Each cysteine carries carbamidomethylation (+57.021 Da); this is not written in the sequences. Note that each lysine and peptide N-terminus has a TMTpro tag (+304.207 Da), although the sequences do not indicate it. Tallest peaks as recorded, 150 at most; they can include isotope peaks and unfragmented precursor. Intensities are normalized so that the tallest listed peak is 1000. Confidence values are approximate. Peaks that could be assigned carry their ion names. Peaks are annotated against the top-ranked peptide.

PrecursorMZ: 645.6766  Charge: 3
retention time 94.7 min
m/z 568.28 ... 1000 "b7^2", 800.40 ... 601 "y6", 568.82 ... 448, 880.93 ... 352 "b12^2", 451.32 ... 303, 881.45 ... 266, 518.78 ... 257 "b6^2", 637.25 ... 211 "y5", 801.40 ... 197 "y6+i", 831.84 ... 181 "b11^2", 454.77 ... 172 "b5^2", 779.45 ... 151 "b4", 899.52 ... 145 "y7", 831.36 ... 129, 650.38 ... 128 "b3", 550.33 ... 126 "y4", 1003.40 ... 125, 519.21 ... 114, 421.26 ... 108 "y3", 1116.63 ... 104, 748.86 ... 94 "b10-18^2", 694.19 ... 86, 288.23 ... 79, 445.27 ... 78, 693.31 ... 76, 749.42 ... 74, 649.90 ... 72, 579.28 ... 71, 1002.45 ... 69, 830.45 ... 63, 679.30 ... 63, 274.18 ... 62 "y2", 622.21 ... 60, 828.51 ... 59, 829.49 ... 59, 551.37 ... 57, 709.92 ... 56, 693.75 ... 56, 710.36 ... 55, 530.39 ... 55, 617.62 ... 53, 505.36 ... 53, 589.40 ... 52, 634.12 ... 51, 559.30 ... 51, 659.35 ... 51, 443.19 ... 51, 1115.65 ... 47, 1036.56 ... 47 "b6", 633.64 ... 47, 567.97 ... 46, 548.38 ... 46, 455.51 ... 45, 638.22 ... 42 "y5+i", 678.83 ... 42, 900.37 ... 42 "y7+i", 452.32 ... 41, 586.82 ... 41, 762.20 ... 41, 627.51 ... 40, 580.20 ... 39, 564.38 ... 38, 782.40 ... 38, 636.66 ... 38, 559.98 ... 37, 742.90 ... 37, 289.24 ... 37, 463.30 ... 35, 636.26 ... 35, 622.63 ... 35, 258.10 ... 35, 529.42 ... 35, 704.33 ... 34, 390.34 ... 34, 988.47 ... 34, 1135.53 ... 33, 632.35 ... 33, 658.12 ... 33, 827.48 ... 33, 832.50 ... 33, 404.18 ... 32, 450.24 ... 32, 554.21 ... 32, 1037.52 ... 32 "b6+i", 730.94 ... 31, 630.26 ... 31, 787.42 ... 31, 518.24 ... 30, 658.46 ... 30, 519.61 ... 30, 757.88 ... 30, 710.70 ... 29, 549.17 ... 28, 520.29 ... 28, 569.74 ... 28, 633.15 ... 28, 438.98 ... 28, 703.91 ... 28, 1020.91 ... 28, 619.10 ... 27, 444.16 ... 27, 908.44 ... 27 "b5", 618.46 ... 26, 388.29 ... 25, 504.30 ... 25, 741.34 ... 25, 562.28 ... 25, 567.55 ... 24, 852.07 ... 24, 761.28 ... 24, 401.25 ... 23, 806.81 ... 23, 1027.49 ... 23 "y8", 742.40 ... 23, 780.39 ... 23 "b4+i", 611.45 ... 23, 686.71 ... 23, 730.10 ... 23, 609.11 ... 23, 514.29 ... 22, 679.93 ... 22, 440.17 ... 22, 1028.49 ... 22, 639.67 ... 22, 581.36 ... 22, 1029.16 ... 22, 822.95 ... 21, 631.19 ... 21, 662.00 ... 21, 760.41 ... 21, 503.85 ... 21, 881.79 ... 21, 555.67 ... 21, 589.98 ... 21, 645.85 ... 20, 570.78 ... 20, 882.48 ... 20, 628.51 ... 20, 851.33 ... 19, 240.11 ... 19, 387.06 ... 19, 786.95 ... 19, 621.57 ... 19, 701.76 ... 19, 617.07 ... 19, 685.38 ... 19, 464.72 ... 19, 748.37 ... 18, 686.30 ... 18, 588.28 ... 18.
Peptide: VFVEEQVYSEFVR, 99%
PTMs: only the fixed ones | Calculated mass: 1934.0110 Da | Mass error: -1.6 ppm | Backbone bonds with an ion: 10 of 12 | Residues whose order the peaks leave open: V1-V3

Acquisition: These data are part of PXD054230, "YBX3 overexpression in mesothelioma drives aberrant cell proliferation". The biological material was derived from Homo sapiens. The sample: material: cultured cells; mixed conditions: mesothelioma patient-derived cell lines 7T, 8T, 13T and healthy primary control cells. Proteins were subjected to digestion with trypsin. Instrument: Orbitrap Fusion Lumos; fragmentation: CID. Fragment tolerance: 0.5 m/z.